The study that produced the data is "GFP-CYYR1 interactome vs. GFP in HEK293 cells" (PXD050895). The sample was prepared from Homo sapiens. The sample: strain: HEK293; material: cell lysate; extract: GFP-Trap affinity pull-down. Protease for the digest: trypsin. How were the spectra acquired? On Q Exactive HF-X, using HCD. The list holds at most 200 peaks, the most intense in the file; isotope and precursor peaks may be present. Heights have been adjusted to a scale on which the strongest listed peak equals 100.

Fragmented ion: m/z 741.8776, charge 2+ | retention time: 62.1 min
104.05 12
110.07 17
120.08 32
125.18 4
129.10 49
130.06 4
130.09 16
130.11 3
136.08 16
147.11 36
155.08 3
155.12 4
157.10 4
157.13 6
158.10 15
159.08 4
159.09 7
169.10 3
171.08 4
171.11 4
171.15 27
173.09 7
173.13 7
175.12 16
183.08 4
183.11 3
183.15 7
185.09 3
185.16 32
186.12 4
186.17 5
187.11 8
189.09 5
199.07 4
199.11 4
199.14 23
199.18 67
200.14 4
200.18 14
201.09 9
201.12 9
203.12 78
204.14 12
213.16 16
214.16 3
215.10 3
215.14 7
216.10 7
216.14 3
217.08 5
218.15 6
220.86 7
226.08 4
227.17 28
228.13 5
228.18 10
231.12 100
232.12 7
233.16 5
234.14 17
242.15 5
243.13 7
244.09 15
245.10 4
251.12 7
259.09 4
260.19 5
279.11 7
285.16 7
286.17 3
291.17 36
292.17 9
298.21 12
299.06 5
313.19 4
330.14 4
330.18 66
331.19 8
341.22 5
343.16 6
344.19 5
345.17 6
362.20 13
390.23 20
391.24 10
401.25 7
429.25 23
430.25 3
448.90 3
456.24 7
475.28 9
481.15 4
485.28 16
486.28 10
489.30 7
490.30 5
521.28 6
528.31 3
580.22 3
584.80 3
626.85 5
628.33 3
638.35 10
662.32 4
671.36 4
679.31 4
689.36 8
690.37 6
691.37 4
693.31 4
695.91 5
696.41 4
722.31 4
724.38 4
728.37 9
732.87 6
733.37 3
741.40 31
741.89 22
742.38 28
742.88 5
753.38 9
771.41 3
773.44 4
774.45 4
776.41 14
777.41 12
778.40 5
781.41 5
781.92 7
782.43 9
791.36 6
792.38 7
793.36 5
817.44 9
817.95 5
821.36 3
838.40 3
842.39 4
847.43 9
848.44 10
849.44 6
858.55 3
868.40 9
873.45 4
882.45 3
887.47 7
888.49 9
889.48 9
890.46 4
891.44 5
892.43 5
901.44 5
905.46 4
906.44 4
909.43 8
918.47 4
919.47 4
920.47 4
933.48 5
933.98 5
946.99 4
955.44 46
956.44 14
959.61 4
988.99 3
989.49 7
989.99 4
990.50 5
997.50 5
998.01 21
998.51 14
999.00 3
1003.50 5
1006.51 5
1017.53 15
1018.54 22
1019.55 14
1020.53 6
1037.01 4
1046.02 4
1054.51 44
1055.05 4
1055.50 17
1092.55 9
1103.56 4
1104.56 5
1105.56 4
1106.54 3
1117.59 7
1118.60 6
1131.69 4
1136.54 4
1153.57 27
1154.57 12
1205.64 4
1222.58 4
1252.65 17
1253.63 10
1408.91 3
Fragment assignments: y1+ 147.11; y2+ 234.14; y3+ 362.20; y4+ 475.28; y5+ 638.35; y6+ 753.38; y7+ 868.40; y8+ 955.44; y9+ 1054.51; y10+ 1153.57; y11+ 1252.65; b2+ 231.12; b3+ 330.18; b4+ 429.25; b5+ 528.31; y1-H2O+ 129.10; y1-NH3+ 130.09; y2-H2O+ 216.14; y3-H2O+ 344.19; y3-NH3+ 345.17; y10-NH3+ 1136.54; a2+ 203.12; a4+ 401.25; p-H2O++ 732.87; VVV internal 298.21; SDDY internal 481.15; imm(M) 104.05; imm(Y) 136.08; y1-H2O+ iso1 130.11; b2+ iso1 232.12; b3+ iso1 331.19; p-H2O++ iso1 733.37; y8+ iso1 956.44
Suggested sequence: MVVVVSDDYLQSK
Confidence in the match: secure
Modified residues: none
Chemical formula: C65H107N15O22S
Monoisotopic mass: 1481.7436 Da
Precursor error: -2.0 ppm
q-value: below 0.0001
Source protein: Myeloid differentiation primary response protein MyD88 (MYD88, Q99836)
Position in protein: 219-231
Residues whose order the peaks leave open: M1-V2
Likely co-fragmented peptide: LLEASRAFEVSENGNLVVSGK, 3+, precursor 740.39. Ions: y2+ 204.14; b2+ 227.17; y3+ 291.17; y4+ 390.23; y5+ 489.30; b8+ 888.49; b9+ 1017.53